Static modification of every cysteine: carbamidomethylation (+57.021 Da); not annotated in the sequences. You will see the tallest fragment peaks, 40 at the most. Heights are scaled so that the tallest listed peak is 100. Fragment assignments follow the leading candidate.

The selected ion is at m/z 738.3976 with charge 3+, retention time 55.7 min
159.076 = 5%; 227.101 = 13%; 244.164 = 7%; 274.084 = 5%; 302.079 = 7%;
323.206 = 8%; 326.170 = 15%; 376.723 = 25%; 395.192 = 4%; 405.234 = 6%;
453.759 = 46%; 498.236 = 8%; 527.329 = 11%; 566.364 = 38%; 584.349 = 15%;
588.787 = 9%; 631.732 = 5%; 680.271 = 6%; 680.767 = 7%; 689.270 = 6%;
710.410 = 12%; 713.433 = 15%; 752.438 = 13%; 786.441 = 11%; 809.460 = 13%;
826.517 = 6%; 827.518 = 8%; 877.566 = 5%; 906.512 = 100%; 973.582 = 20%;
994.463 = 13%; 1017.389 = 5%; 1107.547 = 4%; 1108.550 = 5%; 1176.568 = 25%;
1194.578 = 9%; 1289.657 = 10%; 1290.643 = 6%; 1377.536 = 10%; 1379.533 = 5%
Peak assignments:
| m/z | ion |
|---|---|
| 376.723 | y8(2+) |
| 405.234 | y9(2+) |
| 453.759 | y10(2+) |
| 527.329 | y5 |
| 584.349 | y6 |
| 588.787 | b11-H2O(2+) |
| 752.438 | y8 |
| 809.460 | y9 |
| 906.512 | y10 |
| 994.463 | b9 |
| 1107.547 | b10 |
| 1108.550 | b10+i |
| 1176.568 | b11-H2O |
| 1194.578 | b11 |
| 1289.657 | b12-H2O |
Call: MPIHVDVSDISIPGPAGPLAAR (0.90)
Mods: none | Molecular formula: C98H161N27O29S | Monoisotopic mass: 2212.1674 Da | Backbone bonds with an ion: 8 of 21 | Residues whose order the peaks leave open: M1-D9, P15-A16, P18-R22

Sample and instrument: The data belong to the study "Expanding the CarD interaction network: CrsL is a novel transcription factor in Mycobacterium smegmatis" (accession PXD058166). Species sampled: Mycolicibacterium smegmatis. Experimental condition: material: cells; genotype: ApeB-FLAG; treatment: anhydrotetracycline induction; dose: 10 ng/mL anhydrotetracycline; time: stationary phase (24 h); medium: Middlebrook 7H9 with 0.2% glycerol and 0.05% Tween 80; extract: anti-FLAG immunoprecipitation eluate. The digestion used trypsin. For these measurements the instrument was Orbitrap Fusion Lumos and fragmentation was done by HCD.